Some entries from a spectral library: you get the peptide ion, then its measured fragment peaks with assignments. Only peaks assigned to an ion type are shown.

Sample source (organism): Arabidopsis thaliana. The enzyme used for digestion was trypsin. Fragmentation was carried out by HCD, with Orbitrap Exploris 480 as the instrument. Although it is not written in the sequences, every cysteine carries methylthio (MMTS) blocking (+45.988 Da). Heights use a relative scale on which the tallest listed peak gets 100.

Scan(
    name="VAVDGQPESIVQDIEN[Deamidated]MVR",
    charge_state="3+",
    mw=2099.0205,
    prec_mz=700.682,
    peaks=[(143.118,18,"a2"),(171.113,38,"b2"),(173.129,8,"internal SI-CO"),(175.120,35,"y1"),(199.108,6,"internal PE-CO"),(201.124,13,"internal SI"),(215.103,6,"internal VD"),(227.103,17,"internal PE"),(228.135,16,"internal VQ"),(244.094,18,"internal QD"),(257.162,6,"y2-NH3"),(270.182,9,"b3"),(274.189,19,"y2"),(296.124,19,"internal PES-H2O"),(301.116,19,"internal DGQ"),(314.135,17,"internal PES"),(343.162,18,"internal VQD"),(385.210,7,"b4"),(400.183,15,"internal VDGQ"),(405.229,73,"y3"),(427.219,15,"internal PESI"),(494.232,16,"y8-H2O^2"),(520.256,57,"y4"),(526.288,7,"internal PESIV"),(553.266,7,"b6-NH3"),(570.289,50,"b6"),(631.288,11,"y5-H2O"),(649.299,100,"y5"),(654.347,5,"internal PESIVQ"),(762.384,46,"y6"),(796.386,9,"b8"),(865.407,21,"b9-H2O"),(877.410,89,"y7"),(883.425,16,"b9"),(978.492,9,"b10-H2O"),(987.456,12,"y8-H2O"),(988.444,28,"y8-NH3"),(996.504,16,"b10"),(1005.468,80,"y8"),(1104.537,38,"y9"),(1304.656,9,"y11"),(1530.745,8,"y13")]
)
Probability correct: 99%